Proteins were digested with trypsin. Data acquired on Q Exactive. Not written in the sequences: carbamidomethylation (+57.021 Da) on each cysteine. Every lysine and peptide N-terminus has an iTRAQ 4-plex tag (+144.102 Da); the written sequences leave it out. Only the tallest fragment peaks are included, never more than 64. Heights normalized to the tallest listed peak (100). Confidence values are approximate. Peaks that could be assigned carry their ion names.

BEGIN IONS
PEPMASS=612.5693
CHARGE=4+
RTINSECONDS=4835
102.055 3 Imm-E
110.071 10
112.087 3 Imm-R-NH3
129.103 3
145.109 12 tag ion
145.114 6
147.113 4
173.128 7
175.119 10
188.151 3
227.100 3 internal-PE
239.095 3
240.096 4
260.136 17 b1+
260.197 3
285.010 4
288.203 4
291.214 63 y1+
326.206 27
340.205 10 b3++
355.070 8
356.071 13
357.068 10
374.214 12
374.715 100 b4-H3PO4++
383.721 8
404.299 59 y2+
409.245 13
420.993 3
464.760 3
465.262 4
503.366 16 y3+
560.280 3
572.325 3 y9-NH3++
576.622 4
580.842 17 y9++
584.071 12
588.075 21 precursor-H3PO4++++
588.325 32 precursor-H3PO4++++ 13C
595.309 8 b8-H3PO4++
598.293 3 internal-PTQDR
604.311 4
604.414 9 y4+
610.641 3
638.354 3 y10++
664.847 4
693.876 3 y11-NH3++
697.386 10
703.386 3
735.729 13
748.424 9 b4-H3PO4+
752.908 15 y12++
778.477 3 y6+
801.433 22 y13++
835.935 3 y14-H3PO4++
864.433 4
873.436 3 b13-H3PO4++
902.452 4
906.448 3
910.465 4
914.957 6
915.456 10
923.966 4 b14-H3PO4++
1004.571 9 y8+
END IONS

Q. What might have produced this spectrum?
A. DKFS[+79.9663]PTQDRPESSTVLK
Confidence: 99%
Next best: n/a

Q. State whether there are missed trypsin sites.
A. 1, on the C-terminal side of K2.

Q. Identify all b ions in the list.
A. b1 and b3.

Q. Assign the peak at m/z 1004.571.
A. Assignment for m/z 1004.571: y8+, i.e. the last 8 residues (PESSTVLK), charge 1+.

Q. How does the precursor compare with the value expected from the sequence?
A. The m/z calculates to 612.5690, so the error is +0.4 ppm.